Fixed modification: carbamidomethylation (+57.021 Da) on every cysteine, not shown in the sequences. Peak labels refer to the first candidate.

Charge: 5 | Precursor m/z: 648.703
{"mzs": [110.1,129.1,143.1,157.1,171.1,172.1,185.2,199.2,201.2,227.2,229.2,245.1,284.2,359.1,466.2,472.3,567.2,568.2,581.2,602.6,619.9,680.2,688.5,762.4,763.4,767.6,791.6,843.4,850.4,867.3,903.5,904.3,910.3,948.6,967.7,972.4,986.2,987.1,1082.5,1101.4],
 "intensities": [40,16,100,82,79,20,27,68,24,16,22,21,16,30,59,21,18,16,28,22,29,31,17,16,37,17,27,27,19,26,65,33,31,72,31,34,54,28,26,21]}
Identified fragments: 466.2: y3; 581.2: y4; 680.2: y5; 843.4: y6; 972.4: y7; 1101.4: y8; 619.9: y9^2+; 688.5: y10^2+; 903.5: y14^2+; 967.7: y15^2+; 1082.5: y17^2+; 791.6: y19^3+; 867.3: y21^3+; 910.3: y22^3+; 948.6: y23^3+; 986.2: y24^3+; 171.1: b2; 284.2: b3; 199.2: b4^2+; 157.1: y1-H2O; 850.4: b8-H2O; 143.1: a2; 110.1: imm(H)
Ranking:
1. VAILDENIAHDDKPGLYHHEEYVDMCR - confident
Modifications: only the fixed ones; Calculated monoisotopic mass: 3238.4812 Da; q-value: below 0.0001; Precursor neutral mass: 3238.479 Da; Residues whose order the peaks leave open: V1-A2, N7-I8, A9-H10, P14-Y17, M25-R27

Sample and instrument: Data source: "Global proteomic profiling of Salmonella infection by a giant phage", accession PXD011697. Organism(s): Salmonella phage SPN3US. Recorded for this sample: material: cells; medium: M9CA medium with glucose. Proteolysis was carried out with trypsin. Measurements were performed with Orbitrap Fusion Lumos as the instrument. MS2 resolution: low (0.5 m/z tolerance).